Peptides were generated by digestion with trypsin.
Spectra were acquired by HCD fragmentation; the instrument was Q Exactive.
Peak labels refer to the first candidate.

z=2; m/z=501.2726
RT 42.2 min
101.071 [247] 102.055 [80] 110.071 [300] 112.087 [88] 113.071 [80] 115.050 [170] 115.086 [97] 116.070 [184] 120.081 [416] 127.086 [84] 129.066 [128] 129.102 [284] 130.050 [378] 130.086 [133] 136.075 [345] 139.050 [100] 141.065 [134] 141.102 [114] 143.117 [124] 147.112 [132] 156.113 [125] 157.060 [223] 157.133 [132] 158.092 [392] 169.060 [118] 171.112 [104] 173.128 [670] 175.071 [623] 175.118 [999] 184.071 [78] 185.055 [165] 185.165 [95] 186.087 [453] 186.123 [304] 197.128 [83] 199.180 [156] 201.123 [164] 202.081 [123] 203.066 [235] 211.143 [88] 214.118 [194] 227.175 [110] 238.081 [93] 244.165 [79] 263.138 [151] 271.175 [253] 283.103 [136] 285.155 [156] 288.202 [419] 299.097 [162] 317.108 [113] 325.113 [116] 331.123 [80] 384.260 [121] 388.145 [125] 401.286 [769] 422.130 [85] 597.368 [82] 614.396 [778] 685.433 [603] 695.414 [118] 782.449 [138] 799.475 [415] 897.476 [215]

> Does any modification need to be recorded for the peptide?
Nope.

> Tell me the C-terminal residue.
Arginine, written R.

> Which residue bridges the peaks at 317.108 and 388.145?
The gap amounts to 71.037; the matching residue is alanine (A) at residue mass 71.037.

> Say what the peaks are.
| m/z | ion |
|---|---|
| 175.12 | y1 |
| 288.20 | y2 |
| 401.29 | y3 |
| 614.40 | y5 |
| 685.43 | y6 |
| 799.48 | y7 |
| 203.07 | b2 |
| 317.11 | b3 |
| 388.15 | b4 |
| 158.09 | y1-NH3 |
| 271.18 | y2-NH3 |
| 384.26 | y3-NH3 |
| 597.37 | y5-NH3 |
| 782.45 | y7-NH3 |
| 185.06 | b2-H2O |
| 299.10 | b3-H2O |
| 175.07 | a2 |
| 184.07 | int(SN-H2O) |
| 186.09 | int(NA) |
| 186.12 | int(NV-CO) |
| 199.18 | int(LL-CO) |
| 202.08 | int(SN) |
| 214.12 | int(NV) |
| 227.18 | int(LL) |
| 285.16 | int(ANV) |
| 112.09 | Imm-R-NH3 |

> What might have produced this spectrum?
DSNANVLLR
Certainty: 99%

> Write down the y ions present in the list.
y1, y2, y3, y5, y6 and y7.

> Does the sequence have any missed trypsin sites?
No, none.